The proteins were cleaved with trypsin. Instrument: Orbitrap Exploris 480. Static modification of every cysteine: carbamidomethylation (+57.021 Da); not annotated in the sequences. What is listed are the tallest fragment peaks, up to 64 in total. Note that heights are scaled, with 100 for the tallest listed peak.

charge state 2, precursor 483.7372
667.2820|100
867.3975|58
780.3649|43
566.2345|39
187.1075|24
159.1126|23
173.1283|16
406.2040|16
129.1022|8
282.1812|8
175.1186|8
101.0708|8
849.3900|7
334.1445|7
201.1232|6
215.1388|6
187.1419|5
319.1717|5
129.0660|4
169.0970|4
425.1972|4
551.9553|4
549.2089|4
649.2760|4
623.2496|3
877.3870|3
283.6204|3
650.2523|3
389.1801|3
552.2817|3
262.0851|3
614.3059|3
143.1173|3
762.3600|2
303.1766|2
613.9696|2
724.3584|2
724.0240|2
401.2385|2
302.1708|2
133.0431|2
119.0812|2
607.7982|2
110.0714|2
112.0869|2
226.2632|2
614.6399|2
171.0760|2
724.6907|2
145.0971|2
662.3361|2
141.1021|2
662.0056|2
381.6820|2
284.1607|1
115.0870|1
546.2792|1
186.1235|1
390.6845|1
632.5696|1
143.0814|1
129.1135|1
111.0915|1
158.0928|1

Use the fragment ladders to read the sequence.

The precursor ion at m/z 483.7372 carries charge 2+, so its neutral mass is 965.460 Da.

Take water plus a proton (19.018) as the start and read the y series from the C-terminus:
y? 319.1717: +300.1539 = a gap of unknown composition
y? 406.2040: +87.0323 = S
y? 566.2345: +160.0305 = C(+57.02)
y? 667.2820: +101.0475 = T
y? 780.3649: +113.0829 = L/I
y? 867.3975: +87.0326 = S
Interval from the last y ion to the full peptide (MH+): 99.07 = V

Reading from the N-terminal end, the b series starts at a proton (1.007):
b2 187.1075: +186.1002 = maybe S + V; order not shown
b4 401.2385: +214.1310 = maybe L/I + T; order not shown

These singly charged ions give only part of the sequence: VSLTCS[300.1539]. L = Leu or Ile.

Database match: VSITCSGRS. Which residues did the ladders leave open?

300.1539: GRS, 300.155 by calculation
Its calculated mass is 965.460 Da, and the precursor gives 965.460.

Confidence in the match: 0.99
Matched peaks: 112.0869 = imm(R-NH3), 129.1135 = imm(R), 133.0431 = imm(C(cam)), 159.1126 = a2, 169.0970 = b2-H2O, 173.1283 = internal SI-CO, 187.1075 = b2, 187.1419 = internal IT-CO, 201.1232 = internal SI, 215.1388 = internal IT, 262.0851 = internal TC, 282.1812 = b3-H2O, 283.6204 = y5^2, 284.1607 = internal SIT-H2O, 302.1708 = internal SIT, 319.1717 = y3, 334.1445 = y6^2, 381.6820 = y7-H2O^2, 389.1801 = y4-NH3, 390.6845 = y7^2, 401.2385 = b4, 406.2040 = y4, 425.1972 = y8-H2O^2, 549.2089 = y5-NH3, 566.2345 = y5, 649.2760 = y6-H2O, 650.2523 = y6-NH3, 667.2820 = y6, 762.3600 = y7-H2O, 780.3649 = y7, 849.3900 = y8-H2O, 867.3975 = y8